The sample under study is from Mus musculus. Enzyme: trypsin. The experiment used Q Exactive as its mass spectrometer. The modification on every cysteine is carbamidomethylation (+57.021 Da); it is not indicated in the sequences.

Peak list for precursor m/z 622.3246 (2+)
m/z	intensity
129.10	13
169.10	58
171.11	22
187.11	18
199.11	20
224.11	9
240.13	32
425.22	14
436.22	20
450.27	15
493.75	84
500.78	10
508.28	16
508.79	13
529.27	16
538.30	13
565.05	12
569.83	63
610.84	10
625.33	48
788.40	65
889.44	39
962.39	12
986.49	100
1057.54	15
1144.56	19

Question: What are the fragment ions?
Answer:
b2-H2O: 169.10
int PT-CO: 171.11
b2: 187.11
int PT: 199.11
b3-H2O: 240.13
y3: 425.22
y7-H2O^2: 436.22
y8^2: 493.75
y9^2: 529.27
y4: 538.30
y5: 625.33
y6: 788.40
y7: 889.44
y8: 986.49
y9: 1057.54
y10: 1144.56

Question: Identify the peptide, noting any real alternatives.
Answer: VSAPTYSIYSR [confident]

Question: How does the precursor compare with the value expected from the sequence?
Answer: Theory gives m/z 622.3195; the error is then +8.2 ppm.